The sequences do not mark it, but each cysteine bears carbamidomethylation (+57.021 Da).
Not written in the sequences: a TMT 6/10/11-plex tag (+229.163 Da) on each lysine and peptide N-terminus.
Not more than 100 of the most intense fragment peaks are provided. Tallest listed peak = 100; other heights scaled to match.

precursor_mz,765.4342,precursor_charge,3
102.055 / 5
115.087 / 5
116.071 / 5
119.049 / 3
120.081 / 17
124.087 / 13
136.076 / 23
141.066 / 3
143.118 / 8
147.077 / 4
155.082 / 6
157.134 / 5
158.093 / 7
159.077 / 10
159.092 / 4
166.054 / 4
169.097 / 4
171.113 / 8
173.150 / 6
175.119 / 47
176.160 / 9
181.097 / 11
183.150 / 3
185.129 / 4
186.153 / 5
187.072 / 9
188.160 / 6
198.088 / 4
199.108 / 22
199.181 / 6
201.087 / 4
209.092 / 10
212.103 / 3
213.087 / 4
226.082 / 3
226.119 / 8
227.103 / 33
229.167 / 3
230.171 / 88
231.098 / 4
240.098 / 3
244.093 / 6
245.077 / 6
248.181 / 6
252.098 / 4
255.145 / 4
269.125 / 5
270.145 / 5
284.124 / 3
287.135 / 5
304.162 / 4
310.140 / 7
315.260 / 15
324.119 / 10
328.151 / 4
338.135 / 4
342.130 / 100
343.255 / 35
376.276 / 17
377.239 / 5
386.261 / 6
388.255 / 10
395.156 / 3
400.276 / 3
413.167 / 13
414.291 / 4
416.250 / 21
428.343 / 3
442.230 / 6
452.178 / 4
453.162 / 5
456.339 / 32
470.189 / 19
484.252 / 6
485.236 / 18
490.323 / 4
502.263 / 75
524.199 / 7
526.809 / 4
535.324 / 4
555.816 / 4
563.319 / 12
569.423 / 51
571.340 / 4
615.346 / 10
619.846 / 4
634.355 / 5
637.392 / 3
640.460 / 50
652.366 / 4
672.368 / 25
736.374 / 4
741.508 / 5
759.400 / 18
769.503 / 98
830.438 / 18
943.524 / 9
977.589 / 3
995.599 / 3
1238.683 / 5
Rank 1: IILAEPEDAGLLASGIPTER
Posterior probability: 99%
PTMs: only the fixed ones
Monoisotopic mass: 2293.2732 Da
Error: +3.3 ppm
Backbone bonds with an ion: 15 of 19
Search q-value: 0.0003
Measured neutral mass: 2293.281 Da
Peak assignments: imm. E = 102.055, internal AS-18 = 141.066, internal GL-28 = 143.118, internal LA-28 = 157.134, y1-17 = 158.093, internal AS = 159.077, internal GL = 171.113, y1 = 175.119, internal PT-18 = 181.097, internal LA = 185.129, internal DA = 187.072, internal PT = 199.108, internal AE = 201.087, internal EP-18 = 209.092, internal TE-18 = 213.087, internal EP = 227.103, tag ion = 230.171, internal TE = 231.098, internal DAG = 244.093, internal ED = 245.077, y2-17 = 287.135, y2 = 304.162, internal PTE-18 = 310.140, a1 = 315.260, internal PED-18 = 324.119, internal PTE = 328.151, internal PED = 342.130, b1 = 343.255, internal PEDA = 413.167, a2 = 428.343, b2 = 456.339, internal PEDAG = 470.189, y4-18 = 484.252, y4-17 = 485.236, y4 = 502.263, b3 = 569.423, y5 = 615.346, b4 = 640.460, y6 = 672.368, a5 = 741.508, y7 = 759.400, b5 = 769.503, y8 = 830.438, y9 = 943.524, b7-18 = 977.589, b7 = 995.599, b10 = 1238.683

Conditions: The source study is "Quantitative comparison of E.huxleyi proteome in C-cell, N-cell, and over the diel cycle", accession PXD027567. The sample analysed here came from Emiliania huxleyi. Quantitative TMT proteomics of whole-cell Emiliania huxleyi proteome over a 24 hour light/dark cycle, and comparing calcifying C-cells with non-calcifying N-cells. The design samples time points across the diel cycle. For digestion, trypsin was used. Fragmentation: HCD; instrument: Q Exactive HF.